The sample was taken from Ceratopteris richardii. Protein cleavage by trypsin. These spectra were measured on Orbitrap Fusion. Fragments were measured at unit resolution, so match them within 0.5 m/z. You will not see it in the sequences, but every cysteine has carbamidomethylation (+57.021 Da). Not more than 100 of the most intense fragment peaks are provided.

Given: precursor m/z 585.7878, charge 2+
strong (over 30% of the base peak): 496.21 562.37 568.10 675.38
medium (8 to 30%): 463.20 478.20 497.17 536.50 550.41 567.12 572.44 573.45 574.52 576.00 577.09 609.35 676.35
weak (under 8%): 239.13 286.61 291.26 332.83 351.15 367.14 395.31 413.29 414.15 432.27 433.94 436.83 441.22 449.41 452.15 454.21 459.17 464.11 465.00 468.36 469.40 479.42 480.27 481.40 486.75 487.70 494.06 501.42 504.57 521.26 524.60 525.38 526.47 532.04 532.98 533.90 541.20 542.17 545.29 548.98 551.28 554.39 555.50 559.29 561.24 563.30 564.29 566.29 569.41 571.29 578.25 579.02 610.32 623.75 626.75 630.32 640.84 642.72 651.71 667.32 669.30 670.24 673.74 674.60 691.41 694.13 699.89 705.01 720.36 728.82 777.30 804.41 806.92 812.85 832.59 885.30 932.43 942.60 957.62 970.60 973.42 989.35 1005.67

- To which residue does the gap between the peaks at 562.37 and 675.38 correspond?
  Taking the difference yields 113.01, in agreement with leucine or isoleucine (L/I), residue mass 113.08.

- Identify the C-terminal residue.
  Y, that is, tyrosine.

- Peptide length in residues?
  Peptide length = 10 residues.

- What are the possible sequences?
  1) LGDYLIEQGY [99%]

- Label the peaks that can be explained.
  239.13 = y(2) | 367.14 = y(3) | 478.20 = y(4)-H2O | 496.21 = y(4) | 497.17 = y(4) M+1 | 562.37 = b(5) | 563.30 = b(5) M+1 | 577.09 = prec-H2O++ | 609.35 = y(5) | 610.32 = y(5) M+1 | 675.38 = b(6) | 676.35 = b(6) M+1 | 804.41 = b(7) | 932.43 = b(8)